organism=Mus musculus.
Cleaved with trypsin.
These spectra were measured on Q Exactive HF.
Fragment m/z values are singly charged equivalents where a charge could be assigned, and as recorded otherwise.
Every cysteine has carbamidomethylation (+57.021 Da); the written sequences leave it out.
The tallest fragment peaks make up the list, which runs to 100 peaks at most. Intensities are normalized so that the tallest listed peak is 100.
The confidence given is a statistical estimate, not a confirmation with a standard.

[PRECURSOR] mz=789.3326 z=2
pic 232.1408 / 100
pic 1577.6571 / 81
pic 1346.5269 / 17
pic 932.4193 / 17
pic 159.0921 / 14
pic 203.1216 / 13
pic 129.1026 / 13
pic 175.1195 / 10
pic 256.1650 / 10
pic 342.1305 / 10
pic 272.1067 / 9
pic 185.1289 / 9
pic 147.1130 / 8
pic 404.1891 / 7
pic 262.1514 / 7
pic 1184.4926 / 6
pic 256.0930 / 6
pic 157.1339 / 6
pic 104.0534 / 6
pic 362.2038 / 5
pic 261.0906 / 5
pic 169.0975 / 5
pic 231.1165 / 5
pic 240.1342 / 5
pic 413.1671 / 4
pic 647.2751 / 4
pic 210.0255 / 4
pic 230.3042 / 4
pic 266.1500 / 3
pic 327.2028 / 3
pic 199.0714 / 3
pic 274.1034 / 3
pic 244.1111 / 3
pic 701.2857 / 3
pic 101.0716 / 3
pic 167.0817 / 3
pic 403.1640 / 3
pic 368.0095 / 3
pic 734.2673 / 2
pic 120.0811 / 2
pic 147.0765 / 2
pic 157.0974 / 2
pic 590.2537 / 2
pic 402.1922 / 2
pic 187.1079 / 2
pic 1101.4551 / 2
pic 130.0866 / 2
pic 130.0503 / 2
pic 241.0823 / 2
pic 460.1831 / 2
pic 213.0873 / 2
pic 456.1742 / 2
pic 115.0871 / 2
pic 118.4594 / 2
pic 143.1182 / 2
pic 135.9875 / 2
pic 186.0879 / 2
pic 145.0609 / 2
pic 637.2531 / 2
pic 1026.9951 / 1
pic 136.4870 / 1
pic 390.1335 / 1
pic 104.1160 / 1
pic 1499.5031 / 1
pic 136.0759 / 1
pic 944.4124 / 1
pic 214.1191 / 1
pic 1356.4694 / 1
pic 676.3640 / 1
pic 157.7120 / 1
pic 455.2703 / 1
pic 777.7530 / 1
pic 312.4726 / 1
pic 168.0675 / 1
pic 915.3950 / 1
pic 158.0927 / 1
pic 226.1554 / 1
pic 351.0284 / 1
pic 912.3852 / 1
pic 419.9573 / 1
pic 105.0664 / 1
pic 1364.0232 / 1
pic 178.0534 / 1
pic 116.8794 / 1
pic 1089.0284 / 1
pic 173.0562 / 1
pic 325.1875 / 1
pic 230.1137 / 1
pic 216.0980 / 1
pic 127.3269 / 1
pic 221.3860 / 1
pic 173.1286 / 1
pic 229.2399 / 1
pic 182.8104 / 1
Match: [Acetyl]-SSGWADERGGEGDGR
Probability: 0.99
Molecular formula: C62H92N22O27
Bond coverage: 10 of 14
Species: Mus musculus
Measured neutral mass: 1576.651 Da
Peak identities:
232.1408: y2
1577.6571: p
1346.5269: b13
932.4193: y9
159.0921: immonium W
175.1195: y1
404.1891: y4
256.0930: b3-H2O
647.2751: y7
199.0714: b2-H2O
274.1034: b3
590.2537: y6
402.1922: y8 2+
1101.4551: y11-NH3
130.0503: b1
460.1831: b4
915.3950: y9-NH3
158.0927: y1-NH3